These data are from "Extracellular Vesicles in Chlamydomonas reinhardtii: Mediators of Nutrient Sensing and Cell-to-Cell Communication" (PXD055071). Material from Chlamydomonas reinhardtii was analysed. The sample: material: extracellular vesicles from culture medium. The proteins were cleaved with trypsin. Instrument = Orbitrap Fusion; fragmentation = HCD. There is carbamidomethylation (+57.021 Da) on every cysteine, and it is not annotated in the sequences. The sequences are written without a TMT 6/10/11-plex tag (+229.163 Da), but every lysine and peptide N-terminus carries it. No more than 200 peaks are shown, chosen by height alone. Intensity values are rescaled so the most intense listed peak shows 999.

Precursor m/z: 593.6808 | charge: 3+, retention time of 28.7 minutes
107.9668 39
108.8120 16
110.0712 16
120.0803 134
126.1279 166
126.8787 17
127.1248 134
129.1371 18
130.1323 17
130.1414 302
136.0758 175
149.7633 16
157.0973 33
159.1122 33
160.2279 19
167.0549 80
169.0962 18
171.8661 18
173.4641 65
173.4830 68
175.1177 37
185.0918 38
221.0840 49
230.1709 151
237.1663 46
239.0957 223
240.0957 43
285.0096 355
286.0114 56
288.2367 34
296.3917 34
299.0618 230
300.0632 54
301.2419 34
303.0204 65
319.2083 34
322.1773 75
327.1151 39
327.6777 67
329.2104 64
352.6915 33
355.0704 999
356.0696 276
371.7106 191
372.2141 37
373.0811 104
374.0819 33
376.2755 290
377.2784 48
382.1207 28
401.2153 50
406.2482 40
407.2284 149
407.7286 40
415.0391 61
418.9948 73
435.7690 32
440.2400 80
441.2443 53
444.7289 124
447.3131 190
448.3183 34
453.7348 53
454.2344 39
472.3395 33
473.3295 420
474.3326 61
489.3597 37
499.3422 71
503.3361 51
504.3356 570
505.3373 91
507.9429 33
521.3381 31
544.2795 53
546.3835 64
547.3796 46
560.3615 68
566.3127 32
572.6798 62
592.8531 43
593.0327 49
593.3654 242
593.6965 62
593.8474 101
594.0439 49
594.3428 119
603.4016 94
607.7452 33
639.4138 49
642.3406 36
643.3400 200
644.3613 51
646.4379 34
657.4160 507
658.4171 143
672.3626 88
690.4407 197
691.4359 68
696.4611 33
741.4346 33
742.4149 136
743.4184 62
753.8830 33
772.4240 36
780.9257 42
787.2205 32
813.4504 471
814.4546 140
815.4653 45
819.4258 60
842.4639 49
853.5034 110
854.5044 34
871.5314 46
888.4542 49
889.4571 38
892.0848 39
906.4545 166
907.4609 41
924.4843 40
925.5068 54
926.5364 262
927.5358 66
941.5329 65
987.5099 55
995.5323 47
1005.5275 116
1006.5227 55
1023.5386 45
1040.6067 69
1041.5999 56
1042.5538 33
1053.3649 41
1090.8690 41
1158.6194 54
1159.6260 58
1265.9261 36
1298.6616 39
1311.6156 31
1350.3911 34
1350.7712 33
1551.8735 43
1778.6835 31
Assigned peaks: 126.1279 reporter ion; 127.1248 reporter ion; 129.1371 reporter ion; 130.1323 reporter ion; 130.1414 reporter ion; 136.0758 imm. Y; 230.1709 cleaved tag; 376.2755 y_1; 377.2784 y_1 iso1; 447.3131 y_2; 448.3183 y_2 iso1; 504.3356 y_3; 505.3373 y_3 iso1; 544.2795 b_3; 603.4016 y_4; 643.3400 b_4; 690.4407 y_5; 742.4149 b_5; 743.4184 b_5 iso1; 813.4504 b_6; 814.4546 b_6 iso1; 815.4653 b_6 iso2; 853.5034 y_6; 854.5044 y_6 iso1; 926.5364 b_7; 927.5358 b_7 iso1; 1158.6194 b_9-18; 1159.6260 b_9-18 iso1
Peptide candidates:
1. GPCVVALYSVGAK: 99%
Modified residues: only the fixed ones
Calculated mass: 1778.0166 Da
Mass error: +2.2 ppm
Organism: Chlamydomonas reinhardtii
Neutral mass: 1778.021 Da
Cleavage: one end was not made by the enzyme
Stretches of unproven order: G1-C3